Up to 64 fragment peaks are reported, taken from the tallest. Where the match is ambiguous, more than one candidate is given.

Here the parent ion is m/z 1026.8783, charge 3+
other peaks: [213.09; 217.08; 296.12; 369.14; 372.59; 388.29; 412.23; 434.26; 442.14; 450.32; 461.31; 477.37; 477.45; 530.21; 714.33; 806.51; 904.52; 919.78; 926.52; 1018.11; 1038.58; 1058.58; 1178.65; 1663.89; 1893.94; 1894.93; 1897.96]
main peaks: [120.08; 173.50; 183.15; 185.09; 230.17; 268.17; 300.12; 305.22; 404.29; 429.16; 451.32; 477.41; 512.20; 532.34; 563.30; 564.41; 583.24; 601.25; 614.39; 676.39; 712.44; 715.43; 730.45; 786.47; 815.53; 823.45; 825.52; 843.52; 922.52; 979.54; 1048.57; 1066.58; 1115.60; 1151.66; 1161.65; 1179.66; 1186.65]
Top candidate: [+304.2071]-EELFVGSLPSEDTALAGSQGATYK[+304.2071]
Reliability: 0.99
Molecular formula: C124[13C]14H218N28[15N]4O46
Monoisotopic mass: 3077.6054 Da
Bonds covered: 15 of 23
Protein's organism: Mus musculus
Order taken from the database: P9-L15, S18-G20
Assigned peaks:
immonium F	120.08
PS internal	185.09
SE internal	217.08
tag ion	305.22
PSED internal	429.16
b1	434.26
y1	451.32
PSEDT internal	530.21
b2	563.30
PSEDTA internal	601.25
y2	614.39
b3	676.39
y3	715.43
y4	786.47
b4	823.45
b5	922.52
b6	979.54
a7	1038.58
b7-H2O	1048.57
y7	1058.58
b7	1066.58
y8	1115.60
a8	1151.66
b8-H2O	1161.65
b8	1179.66
y9	1186.65

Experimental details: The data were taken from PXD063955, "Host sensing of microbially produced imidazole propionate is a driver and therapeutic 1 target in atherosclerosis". The origin of the sample is Mus musculus. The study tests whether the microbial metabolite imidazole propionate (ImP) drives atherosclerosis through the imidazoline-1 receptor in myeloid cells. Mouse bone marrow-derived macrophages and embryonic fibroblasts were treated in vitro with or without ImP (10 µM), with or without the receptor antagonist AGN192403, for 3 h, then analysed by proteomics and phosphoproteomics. Cleaved with trypsin. Instrument: Orbitrap Fusion; fragmentation: HCD.